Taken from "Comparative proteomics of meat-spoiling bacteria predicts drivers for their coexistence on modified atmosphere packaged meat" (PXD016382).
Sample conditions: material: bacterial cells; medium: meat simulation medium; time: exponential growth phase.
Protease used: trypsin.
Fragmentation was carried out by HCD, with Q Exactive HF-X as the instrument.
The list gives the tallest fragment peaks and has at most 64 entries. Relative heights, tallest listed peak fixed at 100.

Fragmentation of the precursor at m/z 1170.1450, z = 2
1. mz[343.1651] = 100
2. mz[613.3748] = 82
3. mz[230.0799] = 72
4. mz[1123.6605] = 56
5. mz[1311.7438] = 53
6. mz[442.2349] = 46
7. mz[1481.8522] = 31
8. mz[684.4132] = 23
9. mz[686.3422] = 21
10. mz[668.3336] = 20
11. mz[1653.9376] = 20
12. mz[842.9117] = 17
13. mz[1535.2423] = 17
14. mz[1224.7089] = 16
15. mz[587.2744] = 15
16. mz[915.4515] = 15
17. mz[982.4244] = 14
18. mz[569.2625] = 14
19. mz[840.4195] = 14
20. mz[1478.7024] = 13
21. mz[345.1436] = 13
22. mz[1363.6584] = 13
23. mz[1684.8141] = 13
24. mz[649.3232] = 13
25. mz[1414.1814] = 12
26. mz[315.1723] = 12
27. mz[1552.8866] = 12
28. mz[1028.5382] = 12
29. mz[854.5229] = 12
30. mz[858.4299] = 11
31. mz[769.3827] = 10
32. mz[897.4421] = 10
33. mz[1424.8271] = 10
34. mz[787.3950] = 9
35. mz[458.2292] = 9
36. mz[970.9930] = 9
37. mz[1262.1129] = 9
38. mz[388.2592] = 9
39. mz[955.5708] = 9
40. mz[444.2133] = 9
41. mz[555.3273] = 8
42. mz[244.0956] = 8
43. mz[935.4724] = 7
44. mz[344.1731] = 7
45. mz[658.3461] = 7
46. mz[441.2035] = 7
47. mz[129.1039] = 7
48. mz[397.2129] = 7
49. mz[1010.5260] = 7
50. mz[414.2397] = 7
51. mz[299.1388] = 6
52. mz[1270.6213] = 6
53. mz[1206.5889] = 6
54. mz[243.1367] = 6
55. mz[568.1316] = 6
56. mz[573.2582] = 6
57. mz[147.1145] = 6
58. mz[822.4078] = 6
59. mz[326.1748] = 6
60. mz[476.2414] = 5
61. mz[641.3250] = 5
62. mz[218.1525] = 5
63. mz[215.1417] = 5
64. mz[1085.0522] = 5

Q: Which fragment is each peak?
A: [(147.1145, "y1"), (218.1525, "y2"), (388.2592, "y4"), (613.3748, "y6"), (684.4132, "y7"), (854.5229, "y9"), (955.5708, "y10"), (1123.6605, "y12"), (1224.7089, "y13"), (1311.7438, "y14"), (1424.8271, "y15"), (1481.8522, "y16"), (1552.8866, "y17"), (1653.9376, "y18"), (243.1367, "b2"), (587.2744, "b5"), (686.3422, "b6"), (787.3950, "b7"), (858.4299, "b8"), (915.4515, "b9"), (1028.5382, "b10"), (129.1039, "y1-H2O"), (326.1748, "b3-H2O"), (441.2035, "b4-H2O"), (569.2625, "b5-H2O"), (668.3336, "b6-H2O"), (769.3827, "b7-H2O"), (840.4195, "b8-H2O"), (897.4421, "b9-H2O"), (1010.5260, "b10-H2O"), (215.1417, "a2"), (658.3461, "a6"), (244.0956, "int(DQ)"), (345.1436, "int(TDQ)"), (444.2133, "int(TDQV)"), (458.2292, "int(LTDQ)")]

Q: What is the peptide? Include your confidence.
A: ELTDQVTAGISTPATGLAPQGLAK, secure, 99%
Likely interfering peptide: DNLVIETWQQDEVAGKPGAINHISMDTTNADK/3 at m/z 1170.91, with b2 230.0799, b3 343.1651, b4 442.2349, y6 649.3232, y9 982.4244, y16 1684.8141